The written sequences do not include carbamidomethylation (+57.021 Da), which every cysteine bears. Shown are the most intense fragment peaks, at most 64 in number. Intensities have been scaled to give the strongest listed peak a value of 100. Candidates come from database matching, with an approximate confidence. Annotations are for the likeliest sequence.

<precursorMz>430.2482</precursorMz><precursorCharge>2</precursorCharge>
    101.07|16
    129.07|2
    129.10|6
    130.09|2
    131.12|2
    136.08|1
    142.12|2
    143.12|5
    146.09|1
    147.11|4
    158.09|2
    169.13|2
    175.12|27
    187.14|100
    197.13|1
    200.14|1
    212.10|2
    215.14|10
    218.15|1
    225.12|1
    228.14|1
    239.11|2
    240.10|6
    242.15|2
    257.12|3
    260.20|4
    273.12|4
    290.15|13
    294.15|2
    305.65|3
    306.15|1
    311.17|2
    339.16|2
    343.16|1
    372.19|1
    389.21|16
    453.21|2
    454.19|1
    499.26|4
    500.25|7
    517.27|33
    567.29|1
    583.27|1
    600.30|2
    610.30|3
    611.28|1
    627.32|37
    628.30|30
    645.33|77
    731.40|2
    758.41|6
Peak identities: {"y1 +K": 147.11, "y2 +L": 260.20, "b2 +QQ": 257.12, "b5 +LET": 600.30, "y1-H2O": 129.10, "y1-NH3": 130.09, "b2-H2O": 239.11, "b2-NH3": 240.10, "b5-NH3": 583.27, "a1": 101.07}
Peptide call: QQLETLK [tentative] or QLEQTLK [doubtful]

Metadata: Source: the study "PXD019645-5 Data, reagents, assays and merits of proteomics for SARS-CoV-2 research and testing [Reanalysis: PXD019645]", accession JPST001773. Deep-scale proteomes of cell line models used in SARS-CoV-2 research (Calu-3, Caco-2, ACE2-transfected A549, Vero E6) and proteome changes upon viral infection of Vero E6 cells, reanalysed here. Digestion protease: trypsin. Recorded on Orbitrap Fusion Lumos.